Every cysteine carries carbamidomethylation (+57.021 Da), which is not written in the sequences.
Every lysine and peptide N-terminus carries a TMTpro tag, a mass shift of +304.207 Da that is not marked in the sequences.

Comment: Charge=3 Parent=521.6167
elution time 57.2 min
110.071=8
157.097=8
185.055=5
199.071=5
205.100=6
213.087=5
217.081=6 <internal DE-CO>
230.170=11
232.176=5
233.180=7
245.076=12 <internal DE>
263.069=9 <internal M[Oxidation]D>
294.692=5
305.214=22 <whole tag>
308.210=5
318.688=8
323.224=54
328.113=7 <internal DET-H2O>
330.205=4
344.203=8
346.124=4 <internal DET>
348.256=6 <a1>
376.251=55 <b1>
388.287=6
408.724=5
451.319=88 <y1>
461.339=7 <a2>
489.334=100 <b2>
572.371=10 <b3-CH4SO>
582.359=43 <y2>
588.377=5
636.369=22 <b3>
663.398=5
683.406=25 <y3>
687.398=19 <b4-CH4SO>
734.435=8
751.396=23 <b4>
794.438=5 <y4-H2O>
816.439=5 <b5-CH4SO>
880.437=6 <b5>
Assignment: ALM[Oxidation]DETMK (99%)
Modifications: oxidation on M3 | Chemical formula: C54[13C]14H117N11[15N]4O21S2 | Intensity explained: 73% | Bond coverage: 7 of 7 | Source protein: Apolipoprotein E (APOE, P02649) | Position in protein: 80-87 | Measured neutral mass: 1561.828 Da | Stretches of unproven order: none

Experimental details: The sample derives from Homo sapiens. The protein sample was treated with trypsin for digestion. Spectra were recorded on Orbitrap Exploris 480 using HCD fragmentation.